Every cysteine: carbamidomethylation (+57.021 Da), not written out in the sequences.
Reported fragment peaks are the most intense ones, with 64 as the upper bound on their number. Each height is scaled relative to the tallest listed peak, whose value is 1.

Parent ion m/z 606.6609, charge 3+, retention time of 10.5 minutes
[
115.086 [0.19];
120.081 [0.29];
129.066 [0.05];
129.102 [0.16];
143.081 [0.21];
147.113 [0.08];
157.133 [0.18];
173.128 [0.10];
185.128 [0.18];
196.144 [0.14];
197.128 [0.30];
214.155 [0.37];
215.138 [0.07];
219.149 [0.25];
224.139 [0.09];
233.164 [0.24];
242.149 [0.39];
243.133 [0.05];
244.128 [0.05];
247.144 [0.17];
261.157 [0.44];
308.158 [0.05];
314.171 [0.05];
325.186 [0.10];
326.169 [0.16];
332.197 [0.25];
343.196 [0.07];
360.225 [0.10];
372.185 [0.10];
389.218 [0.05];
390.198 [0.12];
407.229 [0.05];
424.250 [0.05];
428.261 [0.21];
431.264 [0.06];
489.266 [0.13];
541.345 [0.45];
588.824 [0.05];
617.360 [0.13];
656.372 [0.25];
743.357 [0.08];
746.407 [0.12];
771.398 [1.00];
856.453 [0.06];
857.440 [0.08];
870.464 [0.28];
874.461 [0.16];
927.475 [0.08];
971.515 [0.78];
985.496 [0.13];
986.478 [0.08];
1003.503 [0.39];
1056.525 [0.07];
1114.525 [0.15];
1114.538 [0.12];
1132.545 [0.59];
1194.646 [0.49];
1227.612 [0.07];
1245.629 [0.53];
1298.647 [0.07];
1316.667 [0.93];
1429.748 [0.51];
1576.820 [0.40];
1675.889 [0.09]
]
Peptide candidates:
- AAVFLALEEQEKVENK, 99%
Modifications: none
Formula: C81H132N20O27
Intensity explained: 62%
Order not shown by the fragments: none
Marked peaks: 1316.667 y11 | 1132.545 y9 | 1245.629 y10 | 1429.748 y12 | 261.157 y2 | 1576.820 y13 | 242.149 b3 | 1003.503 y8 | 214.155 a3 | 120.081 immonium F | 332.197 internal-FLA | 219.149 internal-VF-CO | 143.081 b2 | 115.086 a2 | 157.133 internal-LA-CO | 185.128 internal-LA | 247.144 internal-VF | 129.102 y1-H2O | 874.461 y7 | 617.360 y5 | 489.266 y4 | 985.496 y8-H2O | 746.407 y6 | 390.198 y3 | 1114.538 y9-H2O | 360.225 internal-VFL | 372.185 y3-H2O | 1675.889 y14 | 224.139 b3-H2O | 857.440 y7-NH3 | 986.478 y8-NH3 | 147.113 y1 | 1298.647 y11-H2O | 1227.612 y10-H2O | 215.138 internal-LE-CO | 431.264 internal-AVFL | 856.453 y7-H2O | 389.218 b4 | 243.133 internal-LE | 314.171 internal-ALE | 244.128 y2-NH3

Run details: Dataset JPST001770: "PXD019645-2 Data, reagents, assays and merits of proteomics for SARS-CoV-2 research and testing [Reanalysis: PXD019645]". Cleavage enzyme: trypsin. The instrument in this experiment was Orbitrap Fusion Lumos.